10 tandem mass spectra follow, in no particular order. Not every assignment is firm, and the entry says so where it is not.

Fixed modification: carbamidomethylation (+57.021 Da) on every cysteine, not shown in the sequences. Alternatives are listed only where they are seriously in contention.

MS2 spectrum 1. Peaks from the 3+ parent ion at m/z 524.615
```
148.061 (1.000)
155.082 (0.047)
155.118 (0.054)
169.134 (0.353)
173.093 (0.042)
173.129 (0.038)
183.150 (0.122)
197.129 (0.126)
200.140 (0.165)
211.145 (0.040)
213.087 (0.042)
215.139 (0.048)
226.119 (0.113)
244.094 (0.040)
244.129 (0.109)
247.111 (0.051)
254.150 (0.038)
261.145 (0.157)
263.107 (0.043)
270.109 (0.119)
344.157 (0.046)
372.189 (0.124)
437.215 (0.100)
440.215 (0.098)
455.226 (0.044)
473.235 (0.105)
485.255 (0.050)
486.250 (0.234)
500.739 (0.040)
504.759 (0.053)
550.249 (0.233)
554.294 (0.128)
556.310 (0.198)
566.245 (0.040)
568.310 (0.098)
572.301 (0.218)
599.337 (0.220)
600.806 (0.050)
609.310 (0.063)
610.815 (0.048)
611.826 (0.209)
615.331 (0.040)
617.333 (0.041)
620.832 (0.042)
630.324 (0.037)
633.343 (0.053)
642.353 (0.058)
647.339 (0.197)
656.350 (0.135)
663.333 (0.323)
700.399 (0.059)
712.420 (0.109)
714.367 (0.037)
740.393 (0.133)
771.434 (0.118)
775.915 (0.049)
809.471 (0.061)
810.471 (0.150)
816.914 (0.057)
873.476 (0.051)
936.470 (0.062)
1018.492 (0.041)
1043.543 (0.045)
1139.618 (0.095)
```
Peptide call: GADKTVKGPDGLTALE [confident]
Observed mass: 1570.823 Da
Peaks accounted for: [(148.061, "y1"), (244.094, "b3"), (261.145, "y2"), (270.109, "int. GPD"), (372.189, "b4"), (455.226, "b5-H2O"), (473.235, "b5"), (485.255, "b10(2+)"), (504.759, "b11-H2O(2+)"), (554.294, "b6-H2O"), (572.301, "b6"), (611.826, "b13-H2O(2+)"), (620.832, "b13(2+)"), (647.339, "b14-H2O(2+)"), (656.350, "b14(2+)"), (700.399, "b7"), (740.393, "b8-NH3"), (1139.618, "b12")]

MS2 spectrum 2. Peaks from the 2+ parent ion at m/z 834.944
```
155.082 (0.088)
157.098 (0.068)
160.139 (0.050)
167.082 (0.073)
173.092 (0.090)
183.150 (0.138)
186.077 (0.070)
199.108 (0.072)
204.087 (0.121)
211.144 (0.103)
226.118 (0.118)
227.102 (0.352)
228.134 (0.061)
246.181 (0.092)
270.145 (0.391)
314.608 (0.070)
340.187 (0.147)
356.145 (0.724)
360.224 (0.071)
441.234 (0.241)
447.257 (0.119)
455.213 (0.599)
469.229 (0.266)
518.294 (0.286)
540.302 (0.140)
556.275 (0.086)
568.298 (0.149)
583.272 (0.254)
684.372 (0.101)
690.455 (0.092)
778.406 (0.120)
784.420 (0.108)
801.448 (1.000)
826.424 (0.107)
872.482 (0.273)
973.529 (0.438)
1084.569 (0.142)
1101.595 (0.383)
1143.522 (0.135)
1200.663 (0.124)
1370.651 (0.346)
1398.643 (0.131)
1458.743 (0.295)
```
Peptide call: LPEEVQTAPSVASNKV [confident]
Observed mass: 1667.873 Da
Peaks accounted for: [(155.082, "int. TA-H2O"), (173.092, "int. TA"), (183.150, "a2"), (199.108, "int. PE-CO"), (211.144, "b2"), (227.102, "int. PE"), (228.134, "int. VQ"), (246.181, "y2"), (270.145, "int. TAP"), (340.187, "b3"), (356.145, "int. PEE"), (360.224, "y3"), (441.234, "a4"), (447.257, "y4"), (455.213, "int. PEEV"), (469.229, "b4"), (518.294, "y5"), (540.302, "a5"), (556.275, "int. PSVASN"), (568.298, "b5"), (583.272, "int. PEEVQ"), (778.406, "y15(2+)"), (784.420, "y8-NH3"), (801.448, "y8"), (826.424, "precursor-NH3(2+)"), (872.482, "y9"), (973.529, "y10"), (1084.569, "y11-NH3"), (1101.595, "y11"), (1200.663, "y12"), (1458.743, "y14")]

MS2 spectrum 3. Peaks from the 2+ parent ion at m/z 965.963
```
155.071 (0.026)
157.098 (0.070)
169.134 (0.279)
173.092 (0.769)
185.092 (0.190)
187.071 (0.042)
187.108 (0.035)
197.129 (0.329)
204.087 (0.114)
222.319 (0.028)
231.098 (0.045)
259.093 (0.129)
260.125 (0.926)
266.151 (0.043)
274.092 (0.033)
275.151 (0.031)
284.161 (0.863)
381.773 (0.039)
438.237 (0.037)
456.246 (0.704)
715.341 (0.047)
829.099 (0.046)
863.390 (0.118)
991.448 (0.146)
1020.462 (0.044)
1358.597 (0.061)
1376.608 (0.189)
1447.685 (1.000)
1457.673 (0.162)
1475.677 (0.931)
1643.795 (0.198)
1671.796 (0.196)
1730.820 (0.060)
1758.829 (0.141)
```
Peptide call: EEVGEYRQPSGGSVPVSPG [fairly confident]
Observed mass: 1929.911 Da
Peaks accounted for: [(157.098, "int. VG"), (169.134, "int. VP-CO"), (173.092, "y2"), (185.092, "int. PS"), (187.071, "int. GE"), (187.108, "int. SV"), (197.129, "int. VP"), (231.098, "a2"), (259.093, "b2"), (260.125, "y3"), (266.151, "int. SVP-H2O"), (284.161, "int. SVP"), (438.237, "y5-H2O"), (456.246, "y5"), (863.390, "b7"), (991.448, "b8"), (1358.597, "b13-H2O"), (1376.608, "b13"), (1447.685, "a14"), (1457.673, "b14-H2O"), (1475.677, "b14"), (1643.795, "a16"), (1671.796, "b16"), (1758.829, "b17")]

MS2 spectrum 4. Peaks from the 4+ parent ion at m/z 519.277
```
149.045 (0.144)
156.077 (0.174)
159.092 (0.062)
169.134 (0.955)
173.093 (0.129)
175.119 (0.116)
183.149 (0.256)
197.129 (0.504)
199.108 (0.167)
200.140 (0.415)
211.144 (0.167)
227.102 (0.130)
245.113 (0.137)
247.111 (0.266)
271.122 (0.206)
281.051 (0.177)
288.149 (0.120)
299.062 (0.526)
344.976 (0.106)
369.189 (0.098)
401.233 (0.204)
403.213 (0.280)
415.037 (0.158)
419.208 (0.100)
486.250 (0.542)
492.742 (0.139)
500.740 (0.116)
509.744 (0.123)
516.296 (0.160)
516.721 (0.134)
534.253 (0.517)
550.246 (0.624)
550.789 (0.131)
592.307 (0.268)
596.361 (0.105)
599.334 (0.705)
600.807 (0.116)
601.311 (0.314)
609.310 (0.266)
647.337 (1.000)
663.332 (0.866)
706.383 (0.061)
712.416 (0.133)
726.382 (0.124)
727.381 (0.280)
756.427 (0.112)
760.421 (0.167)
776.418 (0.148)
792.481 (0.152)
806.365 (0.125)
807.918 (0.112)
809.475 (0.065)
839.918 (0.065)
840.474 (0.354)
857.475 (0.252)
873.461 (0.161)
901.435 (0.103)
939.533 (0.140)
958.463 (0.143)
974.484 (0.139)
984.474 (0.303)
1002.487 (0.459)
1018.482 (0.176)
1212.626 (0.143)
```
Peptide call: AKPVSQMRMATPLLM[Oxidation]RPM [tentative] or AKPVSQM[Oxidation]RMATPLLMRPM [doubtful] or AKPVSQMRM[Oxidation]ATPLLMRPM [doubtful]
Observed mass: 2073.079 Da
Peaks accounted for, taking the likeliest candidate: [(200.140, "b2"), (247.111, "y2"), (403.213, "y3"), (486.250, "y4-CH4SO"), (550.246, "y4"), (550.789, "b10(2+)"), (592.307, "b11-H2O(2+)"), (599.334, "y5-CH4SO"), (601.311, "b11(2+)"), (663.332, "y5"), (706.383, "b13(2+)"), (712.416, "y6-CH4SO"), (776.418, "y6"), (807.918, "y14-CH4SO(2+)"), (809.475, "y7-CH4SO"), (839.918, "y14(2+)"), (873.461, "y7")]

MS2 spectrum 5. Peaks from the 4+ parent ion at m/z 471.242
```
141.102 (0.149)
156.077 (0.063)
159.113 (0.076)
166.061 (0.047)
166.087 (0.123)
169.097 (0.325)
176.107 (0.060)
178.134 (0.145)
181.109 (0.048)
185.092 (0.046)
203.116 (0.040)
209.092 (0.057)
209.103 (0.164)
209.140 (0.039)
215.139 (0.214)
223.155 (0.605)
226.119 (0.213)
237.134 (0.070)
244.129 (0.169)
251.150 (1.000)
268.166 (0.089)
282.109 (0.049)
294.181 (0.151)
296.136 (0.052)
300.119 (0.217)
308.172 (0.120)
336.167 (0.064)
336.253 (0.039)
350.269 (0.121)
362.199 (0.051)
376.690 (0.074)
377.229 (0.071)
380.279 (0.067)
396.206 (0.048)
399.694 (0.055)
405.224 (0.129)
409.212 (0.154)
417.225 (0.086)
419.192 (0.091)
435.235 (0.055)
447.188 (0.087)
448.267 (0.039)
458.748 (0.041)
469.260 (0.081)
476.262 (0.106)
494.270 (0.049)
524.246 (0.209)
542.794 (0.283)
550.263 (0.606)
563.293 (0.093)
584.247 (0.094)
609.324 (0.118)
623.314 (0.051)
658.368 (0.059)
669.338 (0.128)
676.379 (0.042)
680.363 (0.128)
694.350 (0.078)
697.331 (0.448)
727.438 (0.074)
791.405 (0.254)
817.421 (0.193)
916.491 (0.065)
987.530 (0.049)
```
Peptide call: HLPSDFTPAVHASLDKF [confident]
Observed mass: 1880.939 Da
Peaks accounted for: [(141.102, "int. PA-CO"), (166.087, "y1"), (169.097, "int. PA"), (181.109, "int. HA-CO"), (185.092, "int. PS"), (209.103, "int. HA"), (209.140, "int. VH-CO"), (223.155, "a2"), (237.134, "int. VH"), (244.129, "int. DK"), (251.150, "b2"), (268.166, "int. PAV"), (282.109, "int. PSD-H2O"), (294.181, "y2"), (296.136, "int. HAS"), (300.119, "int. PSD"), (308.172, "int. AVH"), (362.199, "y10(3+)"), (399.694, "b7(2+)"), (405.224, "int. PAVH"), (409.212, "y3"), (417.225, "b4-H2O"), (435.235, "b4"), (447.188, "int. PSDF"), (458.748, "y8(2+)"), (476.262, "int. PAVHA"), (494.270, "y9(2+)"), (542.794, "y10(2+)"), (550.263, "b5"), (563.293, "int. PAVHAS"), (609.324, "y5"), (669.338, "a6"), (680.363, "y6"), (697.331, "b6"), (817.421, "y7"), (916.491, "y8"), (987.530, "y9")]

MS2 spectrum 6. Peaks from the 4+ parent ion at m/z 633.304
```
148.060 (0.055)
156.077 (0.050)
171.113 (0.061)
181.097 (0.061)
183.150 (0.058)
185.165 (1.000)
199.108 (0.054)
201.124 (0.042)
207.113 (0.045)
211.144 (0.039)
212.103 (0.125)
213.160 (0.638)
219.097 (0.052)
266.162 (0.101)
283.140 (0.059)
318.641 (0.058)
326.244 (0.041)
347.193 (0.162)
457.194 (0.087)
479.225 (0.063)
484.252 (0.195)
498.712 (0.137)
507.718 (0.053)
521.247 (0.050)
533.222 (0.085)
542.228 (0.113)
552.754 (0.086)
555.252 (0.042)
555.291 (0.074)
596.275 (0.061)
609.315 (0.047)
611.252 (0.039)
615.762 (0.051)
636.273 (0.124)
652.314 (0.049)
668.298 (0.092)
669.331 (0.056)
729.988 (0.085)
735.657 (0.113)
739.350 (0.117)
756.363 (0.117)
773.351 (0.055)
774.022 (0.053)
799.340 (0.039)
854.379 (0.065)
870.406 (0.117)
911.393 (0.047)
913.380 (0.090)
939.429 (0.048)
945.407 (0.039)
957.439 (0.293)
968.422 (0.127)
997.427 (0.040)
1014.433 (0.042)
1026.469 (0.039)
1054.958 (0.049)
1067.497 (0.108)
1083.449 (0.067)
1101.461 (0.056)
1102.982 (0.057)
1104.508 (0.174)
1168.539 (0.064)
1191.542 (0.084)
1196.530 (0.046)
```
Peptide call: IVLPNATHDYNTSFSNSNAHKAE [confident]
Observed mass: 2529.187 Da
Peaks accounted for: [(148.060, "y1"), (183.150, "int. LP-CO"), (185.165, "a2"), (211.144, "int. LP"), (212.103, "int. PN"), (213.160, "b2"), (219.097, "y2"), (266.162, "int. HK"), (283.140, "int. PNA"), (326.244, "b3"), (347.193, "y3"), (479.225, "y9(2+)"), (484.252, "y4"), (521.247, "int. PNATH"), (552.754, "y10(2+)"), (555.291, "y5"), (596.275, "y11(2+)"), (636.273, "int. PNATHD"), (669.331, "y6"), (735.657, "y20(3+)"), (756.363, "y7"), (773.351, "y21(3+)"), (870.406, "y8"), (911.393, "y16(2+)"), (939.429, "y9-H2O"), (957.439, "y9"), (997.427, "y18(2+)"), (1102.982, "y20(2+)"), (1104.508, "y10"), (1191.542, "y11")]

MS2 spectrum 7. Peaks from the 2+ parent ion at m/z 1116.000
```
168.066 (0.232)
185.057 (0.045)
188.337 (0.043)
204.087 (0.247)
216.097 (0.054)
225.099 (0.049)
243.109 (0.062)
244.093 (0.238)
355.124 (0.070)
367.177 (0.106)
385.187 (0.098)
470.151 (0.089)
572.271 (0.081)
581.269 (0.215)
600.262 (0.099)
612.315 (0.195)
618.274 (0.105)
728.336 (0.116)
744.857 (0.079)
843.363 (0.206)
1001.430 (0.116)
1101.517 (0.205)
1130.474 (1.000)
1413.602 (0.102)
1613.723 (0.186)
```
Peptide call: IGGDTHFDSAEPWTVQNEDL [fairly confident]
Observed mass: 2229.985 Da
Peaks accounted for: [(216.097, "int. NE-CO"), (243.109, "int. QN"), (244.093, "int. NE"), (367.177, "int. PWT-H2O"), (385.187, "int. PWT"), (581.269, "b6"), (600.262, "y5-H2O"), (612.315, "int. PWTVQ"), (618.274, "y5"), (728.336, "b7"), (843.363, "b8"), (1001.430, "b10"), (1101.517, "y9"), (1130.474, "b11"), (1413.602, "b13"), (1613.723, "b15")]

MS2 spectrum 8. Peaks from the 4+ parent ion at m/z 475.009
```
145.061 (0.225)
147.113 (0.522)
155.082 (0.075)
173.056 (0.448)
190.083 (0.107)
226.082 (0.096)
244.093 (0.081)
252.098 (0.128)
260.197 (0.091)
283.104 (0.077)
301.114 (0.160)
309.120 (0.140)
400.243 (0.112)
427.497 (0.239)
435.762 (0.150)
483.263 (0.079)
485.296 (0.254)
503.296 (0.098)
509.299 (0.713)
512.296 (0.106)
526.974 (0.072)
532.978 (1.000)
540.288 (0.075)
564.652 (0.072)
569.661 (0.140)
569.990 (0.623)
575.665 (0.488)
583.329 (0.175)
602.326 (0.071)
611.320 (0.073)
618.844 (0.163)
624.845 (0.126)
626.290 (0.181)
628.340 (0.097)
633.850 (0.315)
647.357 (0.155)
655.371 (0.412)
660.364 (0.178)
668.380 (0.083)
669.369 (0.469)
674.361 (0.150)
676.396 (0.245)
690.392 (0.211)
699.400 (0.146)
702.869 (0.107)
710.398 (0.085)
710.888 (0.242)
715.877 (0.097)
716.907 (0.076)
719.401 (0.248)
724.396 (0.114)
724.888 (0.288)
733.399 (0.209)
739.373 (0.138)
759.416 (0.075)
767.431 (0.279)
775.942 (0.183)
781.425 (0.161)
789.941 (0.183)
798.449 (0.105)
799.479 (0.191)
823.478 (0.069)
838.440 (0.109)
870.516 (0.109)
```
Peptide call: GDQAGTRELVAPRANTLK [fairly confident]
Observed mass: 1896.007 Da
Peaks accounted for: [(145.061, "a2"), (147.113, "y1"), (173.056, "b2"), (260.197, "y2"), (283.104, "b3-H2O"), (301.114, "b3"), (400.243, "y7(2+)"), (435.762, "y8(2+)"), (485.296, "y9(2+)"), (509.299, "y14(3+)"), (532.978, "y15(3+)"), (540.288, "int. PRANT"), (575.665, "y16(3+)"), (702.869, "b14-H2O(2+)"), (799.479, "y7"), (870.516, "y8")]

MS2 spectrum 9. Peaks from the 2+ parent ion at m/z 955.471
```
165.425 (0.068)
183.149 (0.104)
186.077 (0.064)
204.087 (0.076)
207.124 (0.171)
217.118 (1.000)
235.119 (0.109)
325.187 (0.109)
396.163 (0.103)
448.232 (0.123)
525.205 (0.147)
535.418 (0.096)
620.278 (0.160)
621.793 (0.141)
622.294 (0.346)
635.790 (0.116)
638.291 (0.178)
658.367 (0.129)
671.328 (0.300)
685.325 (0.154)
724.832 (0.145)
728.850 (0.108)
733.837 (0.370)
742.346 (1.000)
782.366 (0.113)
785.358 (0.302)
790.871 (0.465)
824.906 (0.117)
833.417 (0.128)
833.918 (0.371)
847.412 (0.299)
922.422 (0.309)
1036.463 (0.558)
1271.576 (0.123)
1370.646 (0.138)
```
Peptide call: DGNHTLFHNPHVNPLPT [confident]
Observed mass: 1908.927 Da
Peaks accounted for: [(207.124, "int. PH-CO"), (217.118, "y2"), (235.119, "int. PH"), (325.187, "int. NPL"), (448.232, "int. NPHV"), (525.205, "b5"), (620.278, "b6-H2O"), (635.790, "b11(2+)"), (638.291, "b6"), (658.367, "int. PHVNPL"), (685.325, "b12(2+)"), (733.837, "b13-NH3(2+)"), (742.346, "b13(2+)"), (782.366, "b14-NH3(2+)"), (785.358, "b7"), (790.871, "b14(2+)"), (847.412, "b15(2+)"), (922.422, "b8"), (1036.463, "b9")]

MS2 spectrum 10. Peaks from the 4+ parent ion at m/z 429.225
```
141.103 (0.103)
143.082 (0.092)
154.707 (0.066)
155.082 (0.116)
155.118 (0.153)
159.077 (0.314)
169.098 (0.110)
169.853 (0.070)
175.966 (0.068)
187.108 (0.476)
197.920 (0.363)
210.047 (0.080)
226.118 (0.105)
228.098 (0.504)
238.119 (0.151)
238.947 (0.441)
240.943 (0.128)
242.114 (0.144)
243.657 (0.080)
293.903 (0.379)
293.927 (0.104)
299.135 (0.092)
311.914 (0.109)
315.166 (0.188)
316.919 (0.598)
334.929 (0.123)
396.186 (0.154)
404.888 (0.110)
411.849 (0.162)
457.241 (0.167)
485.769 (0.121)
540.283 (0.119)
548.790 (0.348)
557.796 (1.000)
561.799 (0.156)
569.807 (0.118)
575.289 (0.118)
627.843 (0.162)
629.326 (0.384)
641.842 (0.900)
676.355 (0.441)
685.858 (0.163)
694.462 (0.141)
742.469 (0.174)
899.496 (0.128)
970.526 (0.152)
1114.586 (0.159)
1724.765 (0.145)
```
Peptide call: KADKADKAAASGPASASAP [fairly confident]
Observed mass: 1712.871 Da
Peaks accounted for: [(143.082, "int. AA"), (155.082, "int. GP"), (159.077, "int. AS"), (169.098, "y2-H2O"), (187.108, "y2"), (226.118, "int. GPA"), (242.114, "int. SGP"), (315.166, "b3"), (457.241, "b15(3+)"), (485.769, "b10(2+)"), (548.790, "b12-H2O(2+)"), (557.796, "b12(2+)"), (629.326, "b6"), (641.842, "b14(2+)"), (676.355, "b15-H2O(2+)"), (899.496, "b9"), (970.526, "b10"), (1114.586, "b12")]

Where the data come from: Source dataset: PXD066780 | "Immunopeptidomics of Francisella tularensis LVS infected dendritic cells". The study identifies MHC class II peptides from Francisella tularensis presented by mouse bone marrow-derived dendritic cells infected with the LVS strain or its dsbA deletion mutant, with lipopolysaccharide-stimulated uninfected cells as controls. It also compares the proteomes of in vitro cultured LVS and LVS dsbA mutant bacteria by label-free quantitation. Sample preparation did not include digestion with a protease. Instrument: Q Exactive.